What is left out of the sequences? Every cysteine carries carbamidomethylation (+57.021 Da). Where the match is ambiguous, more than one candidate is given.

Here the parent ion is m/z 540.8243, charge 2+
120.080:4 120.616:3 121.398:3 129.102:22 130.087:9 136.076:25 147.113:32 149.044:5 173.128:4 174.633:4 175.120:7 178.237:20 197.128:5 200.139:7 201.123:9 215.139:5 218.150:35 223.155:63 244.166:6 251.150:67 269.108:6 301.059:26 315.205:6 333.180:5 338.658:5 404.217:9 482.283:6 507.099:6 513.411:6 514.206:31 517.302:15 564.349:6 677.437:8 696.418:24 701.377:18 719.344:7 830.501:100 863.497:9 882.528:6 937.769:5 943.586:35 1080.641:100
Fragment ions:
1080.641: precursor
830.501: y8
251.150: b2
223.155: a2
218.150: y2
943.586: y9
147.113: y1
129.102: y1-18
517.302: y5
863.497: b8
201.123: y2-17
130.087: y1-17
404.217: y4
677.437: b6
200.139: y2-18
564.349: b5
197.128: int LT-18
333.180: y3
215.139: int LT
Candidate sequences:
1. HLTVLLADAK - 0.99
PTMs: none
Backbone bonds with an ion: 7 of 9
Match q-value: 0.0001
Source protein: Protein phosphatase 1 regulatory subunit 14B-like (LOC113506837, A0A7E5WYC6)
Location: 123-132
Taxon: Trichoplusia ni
Order taken from the database: T3-L5

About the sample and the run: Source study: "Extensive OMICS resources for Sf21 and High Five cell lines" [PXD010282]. Species listed for the study: Spodoptera frugiperda and Trichoplusia ni. Protease: trypsin. These are deconvoluted peaks, so an ion of higher charge, the precursor included, can appear at its 1+ m/z.